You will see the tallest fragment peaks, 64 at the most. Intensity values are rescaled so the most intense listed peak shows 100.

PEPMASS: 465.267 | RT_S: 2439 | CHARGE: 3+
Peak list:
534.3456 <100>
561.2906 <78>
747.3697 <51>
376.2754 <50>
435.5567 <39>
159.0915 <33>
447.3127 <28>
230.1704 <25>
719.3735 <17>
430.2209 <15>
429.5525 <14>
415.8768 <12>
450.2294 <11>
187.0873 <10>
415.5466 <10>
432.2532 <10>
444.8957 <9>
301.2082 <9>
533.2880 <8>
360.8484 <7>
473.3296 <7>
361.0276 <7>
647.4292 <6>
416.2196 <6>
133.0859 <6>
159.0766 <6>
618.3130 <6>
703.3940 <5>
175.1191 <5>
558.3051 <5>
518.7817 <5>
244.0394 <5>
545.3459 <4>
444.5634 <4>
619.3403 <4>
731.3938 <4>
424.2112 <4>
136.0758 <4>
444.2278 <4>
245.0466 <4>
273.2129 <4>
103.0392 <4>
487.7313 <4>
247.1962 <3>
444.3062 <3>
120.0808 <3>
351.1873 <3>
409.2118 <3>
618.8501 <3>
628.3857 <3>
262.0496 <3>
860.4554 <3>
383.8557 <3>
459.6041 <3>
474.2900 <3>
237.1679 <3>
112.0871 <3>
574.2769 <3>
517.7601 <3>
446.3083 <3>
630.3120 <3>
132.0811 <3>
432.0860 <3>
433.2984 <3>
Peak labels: y1 376.28; y2 447.31; y3 534.35; y4 647.43; b1 301.21; b3 561.29; b4 747.37; b5 860.46; a1 273.21; a4 719.37; int SA 159.08; Imm-W 159.09; intact tag 230.17
Proposed peptide: [TMT6plex]-AMEWISAK[TMT6plex] [confident]
Calculated mass: 1392.7841 Da | Bonds covered: 6 of 7 | From protein: ATP-dependent 6-phosphofructokinase, platelet type (Pfkp, Q9WUA3) | Position in protein: 692-699 | Species: Mus musculus | Order not shown by the fragments: M2-E3

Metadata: The sample was taken from Mus musculus. The proteins had been digested by trypsin. The experiment used Q Exactive as its mass spectrometer.